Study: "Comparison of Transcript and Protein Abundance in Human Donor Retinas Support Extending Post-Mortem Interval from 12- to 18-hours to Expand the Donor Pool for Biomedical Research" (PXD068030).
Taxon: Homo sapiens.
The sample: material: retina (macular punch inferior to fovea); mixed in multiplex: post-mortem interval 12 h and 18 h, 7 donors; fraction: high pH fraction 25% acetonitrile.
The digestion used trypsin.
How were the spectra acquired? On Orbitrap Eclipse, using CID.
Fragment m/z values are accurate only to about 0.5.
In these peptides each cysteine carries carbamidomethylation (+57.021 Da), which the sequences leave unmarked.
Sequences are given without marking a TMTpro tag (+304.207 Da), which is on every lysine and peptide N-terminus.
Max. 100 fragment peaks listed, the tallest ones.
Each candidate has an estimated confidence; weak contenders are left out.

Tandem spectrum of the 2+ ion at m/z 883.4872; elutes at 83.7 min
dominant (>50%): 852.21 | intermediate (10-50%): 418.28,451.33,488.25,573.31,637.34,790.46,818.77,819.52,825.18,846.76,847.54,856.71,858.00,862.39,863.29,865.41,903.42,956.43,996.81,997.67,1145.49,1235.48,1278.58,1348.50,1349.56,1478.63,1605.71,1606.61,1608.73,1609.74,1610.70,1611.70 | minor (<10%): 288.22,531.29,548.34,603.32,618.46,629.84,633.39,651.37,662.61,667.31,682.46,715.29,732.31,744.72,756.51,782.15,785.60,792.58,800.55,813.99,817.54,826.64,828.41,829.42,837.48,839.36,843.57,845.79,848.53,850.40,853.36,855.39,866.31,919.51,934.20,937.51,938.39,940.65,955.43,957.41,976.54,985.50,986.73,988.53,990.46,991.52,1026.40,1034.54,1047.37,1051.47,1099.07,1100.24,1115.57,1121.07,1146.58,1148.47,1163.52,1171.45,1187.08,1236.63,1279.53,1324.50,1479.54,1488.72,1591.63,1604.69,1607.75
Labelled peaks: y2 288.22, y4 488.25, y5 603.32, y6 732.31, y8 976.54, y9 1047.37, y10 1148.47, y11 1235.48, y12 1348.50, b1 418.28, b2 531.29, b5 790.46, b6 903.42, b7 1034.54, b8 1163.52, b9 1278.58, b11 1478.63, b12 1591.63, y6-NH3 715.29, b8-H2O 1145.49, b8-H2O+i 1146.58, y11+i 1236.63, b9+i 1279.53, b11+i 1479.54
Proposed peptide: LLSTALMEDAEIR - very high, 99%
Modifications: only the fixed ones; Precursor error: -1.0 ppm; Explained intensity: 26%; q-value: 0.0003; Measured neutral mass: 1764.960 Da; Order not shown by the fragments: A10-E11